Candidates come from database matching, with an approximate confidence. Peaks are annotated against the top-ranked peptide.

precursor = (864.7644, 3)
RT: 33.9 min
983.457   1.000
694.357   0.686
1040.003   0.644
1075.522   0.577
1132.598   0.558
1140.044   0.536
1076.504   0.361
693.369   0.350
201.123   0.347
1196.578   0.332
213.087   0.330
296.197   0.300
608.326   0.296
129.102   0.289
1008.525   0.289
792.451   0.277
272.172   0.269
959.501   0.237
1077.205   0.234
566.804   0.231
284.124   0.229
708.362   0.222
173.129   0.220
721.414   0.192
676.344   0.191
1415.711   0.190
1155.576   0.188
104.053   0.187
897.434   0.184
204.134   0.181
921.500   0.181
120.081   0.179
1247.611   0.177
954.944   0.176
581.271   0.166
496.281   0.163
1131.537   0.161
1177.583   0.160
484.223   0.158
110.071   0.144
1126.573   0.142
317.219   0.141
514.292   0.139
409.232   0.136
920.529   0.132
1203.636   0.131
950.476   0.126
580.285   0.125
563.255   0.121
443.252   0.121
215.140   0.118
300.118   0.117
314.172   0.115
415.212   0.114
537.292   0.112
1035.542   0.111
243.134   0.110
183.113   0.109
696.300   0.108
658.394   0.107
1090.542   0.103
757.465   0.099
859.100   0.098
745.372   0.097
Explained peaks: none
Likeliest peptide: not identified
Observed mass: 2591.271 Da

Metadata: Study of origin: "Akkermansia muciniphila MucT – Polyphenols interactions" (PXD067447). The sample was obtained from Akkermansia muciniphila ATCC BAA-835. Recorded for this sample: strain: MucT (ATCC BAA-835); material: cells; medium: basal medium; treatment: vehicle control; time: 12 h. Proteins were cut into peptides with trypsin. Acquisition details: instrument Orbitrap Exploris 480, fragmentation HCD.